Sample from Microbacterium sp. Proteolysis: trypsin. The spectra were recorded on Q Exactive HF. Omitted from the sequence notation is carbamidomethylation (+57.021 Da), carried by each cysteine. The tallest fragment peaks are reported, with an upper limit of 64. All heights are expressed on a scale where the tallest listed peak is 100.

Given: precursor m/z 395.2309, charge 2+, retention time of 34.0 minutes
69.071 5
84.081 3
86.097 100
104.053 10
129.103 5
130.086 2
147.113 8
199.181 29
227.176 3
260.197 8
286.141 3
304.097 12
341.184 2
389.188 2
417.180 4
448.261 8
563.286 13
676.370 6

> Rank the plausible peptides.
IIDGMIK
Posterior probability: 99%
Runners-up: none close

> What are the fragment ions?
86.097 = imm. L/I; 199.181 = a2; 563.286 = y5; 304.097 = int DGM; 104.053 = imm. M; 147.113 = y1; 448.261 = y4; 260.197 = y2; 676.370 = y6; 129.103 = y1-H2O; 417.180 = int IDGM; 84.081 = imm. K-NH3; 286.141 = int IDG; 227.176 = b2; 130.086 = y1-NH3

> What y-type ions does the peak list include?
y1, y2, y4, y5 and y6.

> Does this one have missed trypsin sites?
There are none.

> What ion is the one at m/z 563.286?
At m/z 563.286 the ion is y5, which denotes the last 5 residues (DGMIK), charge 1+.